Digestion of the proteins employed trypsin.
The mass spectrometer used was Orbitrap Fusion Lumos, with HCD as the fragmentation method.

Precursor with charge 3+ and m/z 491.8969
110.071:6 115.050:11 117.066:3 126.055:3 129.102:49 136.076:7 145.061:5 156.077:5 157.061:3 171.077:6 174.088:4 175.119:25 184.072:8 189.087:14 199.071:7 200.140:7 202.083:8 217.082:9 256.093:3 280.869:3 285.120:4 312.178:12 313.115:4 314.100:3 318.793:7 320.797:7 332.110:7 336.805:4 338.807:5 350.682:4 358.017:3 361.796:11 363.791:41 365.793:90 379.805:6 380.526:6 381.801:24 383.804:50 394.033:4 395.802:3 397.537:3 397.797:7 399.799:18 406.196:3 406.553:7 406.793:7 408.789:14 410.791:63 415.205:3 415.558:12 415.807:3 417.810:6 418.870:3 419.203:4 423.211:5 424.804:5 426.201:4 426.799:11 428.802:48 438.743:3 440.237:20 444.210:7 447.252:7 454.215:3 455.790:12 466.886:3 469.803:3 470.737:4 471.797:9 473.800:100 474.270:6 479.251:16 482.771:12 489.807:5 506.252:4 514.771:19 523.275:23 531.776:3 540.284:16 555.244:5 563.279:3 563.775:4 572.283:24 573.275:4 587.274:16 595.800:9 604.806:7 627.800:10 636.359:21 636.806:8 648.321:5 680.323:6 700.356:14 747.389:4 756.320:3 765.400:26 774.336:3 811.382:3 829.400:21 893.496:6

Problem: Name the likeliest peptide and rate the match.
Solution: GGSEDAKEIM(+15.99)QHR - confident, 99%

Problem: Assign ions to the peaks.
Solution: 175.119 = y1 +R; 312.178 = y2 +H; 440.237 = y3 +Q; 587.274 = y4 +M(+15.99); 700.356 = y5 +I; 350.682 = y5^2+; 829.400 = y6 +E; 415.205 = y6^2+; 479.251 = y7^2+ +K; 514.771 = y8^2+ +A; 572.283 = y9^2+ +D; 636.806 = y10^2+ +E; 680.323 = y11^2+ +S; 115.050 = b2 +GG; 202.083 = b3 +S; 444.210 = b9^2+; 423.211 = y3-NH3; 523.275 = y4-CH4SO; 636.359 = y5-CH4SO; 765.400 = y6-CH4SO; 811.382 = y6-H2O; 406.196 = y6-H2O^2+; 893.496 = y7-CH4SO; 447.252 = y7-CH4SO^2+; 470.737 = y7-NH3^2+; 482.771 = y8-CH4SO^2+; 506.252 = y8-NH3^2+; 540.284 = y9-CH4SO^2+; 563.279 = y9-H2O^2+; 563.775 = y9-NH3^2+; 604.806 = y10-CH4SO^2+; 627.800 = y10-H2O^2+; 648.321 = y11-CH4SO^2+; 184.072 = b3-H2O; 313.115 = b4-H2O; 756.320 = b8-H2O; 174.088 = a3; 314.100 = SED-H2O internal; 332.110 = SED internal; 110.071 = imm(H)

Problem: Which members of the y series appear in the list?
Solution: y1, y2, y3, y4, y5, y6, y7, y8, y9, y10 and y11.

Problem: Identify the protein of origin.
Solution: RAC-alpha serine/threonine-protein kinase (AKT1, P31749), residues 394 to 406.

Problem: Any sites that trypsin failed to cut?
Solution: The missed-cleavage count is 1, with no cut after K7.